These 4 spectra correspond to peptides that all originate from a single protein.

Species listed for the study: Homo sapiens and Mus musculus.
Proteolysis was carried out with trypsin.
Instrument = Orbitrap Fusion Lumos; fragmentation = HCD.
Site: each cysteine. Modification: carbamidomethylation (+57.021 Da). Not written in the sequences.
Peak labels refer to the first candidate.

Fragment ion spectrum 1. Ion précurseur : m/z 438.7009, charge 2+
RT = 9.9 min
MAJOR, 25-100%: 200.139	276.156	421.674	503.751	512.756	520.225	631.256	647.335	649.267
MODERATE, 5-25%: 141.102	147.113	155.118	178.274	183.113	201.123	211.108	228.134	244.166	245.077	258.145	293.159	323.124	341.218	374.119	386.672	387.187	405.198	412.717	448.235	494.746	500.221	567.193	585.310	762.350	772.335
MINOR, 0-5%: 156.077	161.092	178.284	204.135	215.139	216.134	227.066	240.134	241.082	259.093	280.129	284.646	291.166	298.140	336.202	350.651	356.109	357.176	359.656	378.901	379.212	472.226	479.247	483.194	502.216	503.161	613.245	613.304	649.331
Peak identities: y1 147.113; y2 276.156; y3 405.198; y4 520.225; y5 649.267; y6 762.350; b2 228.134; b3 357.176; y2-H2O 258.145; y3-H2O 387.187; y4-H2O 502.216; y5-H2O 631.256; b2-NH3 211.108; a2 200.139; internal ED-H2O 227.066; internal EE-H2O 241.082; internal ED 245.077; internal EE 259.093; internal EDE-H2O 356.109; internal EDE 374.119; internal EDEE 503.161
First choice: NLEDEEK
Match confidence: 0.99
Other possibilities: none

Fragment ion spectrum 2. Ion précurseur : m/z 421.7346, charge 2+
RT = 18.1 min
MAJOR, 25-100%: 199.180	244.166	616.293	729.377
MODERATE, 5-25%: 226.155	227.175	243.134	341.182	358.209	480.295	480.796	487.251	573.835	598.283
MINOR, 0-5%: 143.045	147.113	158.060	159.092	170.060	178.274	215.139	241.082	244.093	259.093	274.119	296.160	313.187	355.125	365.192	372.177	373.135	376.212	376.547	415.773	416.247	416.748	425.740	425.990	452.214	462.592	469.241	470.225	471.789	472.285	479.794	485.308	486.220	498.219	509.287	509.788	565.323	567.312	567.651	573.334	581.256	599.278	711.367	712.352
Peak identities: y1 147.113; y2 244.166; y3 358.209; y4 487.251; y5 616.293; y6 729.377; y6 2+ 365.192; b2 227.175; y2-H2O 226.155; y3-NH3 341.182; y4-H2O 469.241; y4-NH3 470.225; y5-H2O 598.283; y6-H2O 711.367; y6-NH3 712.352; a2 199.180; internal LE-CO 215.139; internal EE-H2O 241.082; internal LE 243.134; internal EN 244.093; internal EE 259.093; internal EEN-H2O 355.125; internal LEE 372.177; internal EEN 373.135; internal LEEN 486.220
First choice: ILEENPK
Match confidence: 0.99
Other possibilities: none

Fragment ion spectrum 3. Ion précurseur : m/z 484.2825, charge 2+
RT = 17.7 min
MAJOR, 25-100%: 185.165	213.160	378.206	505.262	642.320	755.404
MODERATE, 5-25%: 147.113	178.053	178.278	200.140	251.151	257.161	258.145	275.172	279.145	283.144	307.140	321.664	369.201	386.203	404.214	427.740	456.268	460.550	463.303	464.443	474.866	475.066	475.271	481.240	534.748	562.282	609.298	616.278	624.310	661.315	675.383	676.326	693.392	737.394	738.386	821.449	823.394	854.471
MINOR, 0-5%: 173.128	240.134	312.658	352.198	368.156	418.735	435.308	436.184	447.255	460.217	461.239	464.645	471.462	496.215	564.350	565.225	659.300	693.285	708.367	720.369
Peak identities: y1 147.113; y2 275.172; y3 404.214; y4 505.262; y5 642.320; y5 2+ 321.664; y6 755.404; y6 2+ 378.206; y7 854.471; y7 2+ 427.740; b2 213.160; b4 463.303; b5 564.350; b6 693.392; b7 821.449; y2-H2O 257.161; y2-NH3 258.145; y3-H2O 386.203; y5-H2O 624.310; y5-H2O 2+ 312.658; y6-H2O 737.394; y6-H2O 2+ 369.201; y7-H2O 2+ 418.735; b6-H2O 675.383; a2 185.165; a4 435.308; internal LH 251.151; internal LHT 352.198; internal HTE 368.156; internal LHTE 481.240; internal HTEQ 496.215
First choice: IVLHTEQK
Match confidence: 0.99
Other possibilities: none
Likely also present: SGFNDNSVK (2+, m/z 484.23): y4 447.255; y5 562.282; y6 676.326; y7 823.394

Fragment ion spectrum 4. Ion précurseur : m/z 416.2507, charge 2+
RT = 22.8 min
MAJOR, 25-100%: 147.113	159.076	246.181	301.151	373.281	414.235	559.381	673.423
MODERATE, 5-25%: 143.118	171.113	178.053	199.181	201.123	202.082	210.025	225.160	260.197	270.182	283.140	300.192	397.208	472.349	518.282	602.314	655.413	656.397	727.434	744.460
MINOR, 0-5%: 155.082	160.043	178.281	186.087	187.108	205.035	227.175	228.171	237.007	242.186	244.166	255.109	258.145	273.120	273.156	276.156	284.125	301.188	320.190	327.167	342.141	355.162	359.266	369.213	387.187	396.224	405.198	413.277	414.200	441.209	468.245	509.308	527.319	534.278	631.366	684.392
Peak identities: y1 147.113; y2 260.197; y3 373.281; y4 472.349; y5 559.381; y6 673.423; y7 744.460; b2 159.076; b3 273.120; y2-H2O 242.186; y6-H2O 655.413; y6-NH3 656.397; y7-NH3 727.434; b3-H2O 255.109; b4-H2O 342.141; b5-H2O 441.209; internal AN 186.087; internal SV 187.108; internal LI-CO 199.181; internal NS 202.082; internal LI 227.175; internal NSV-H2O 283.140; internal SVL 300.192; internal NSV 301.151; internal SVLI 413.277; internal NSVL 414.235
First choice: SANSVLIK
Match confidence: 0.99
Other possibilities: none

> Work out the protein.
Outer kinetochore KNL1 complex subunit KNL1 (KNL1, Q8NG31, Homo sapiens).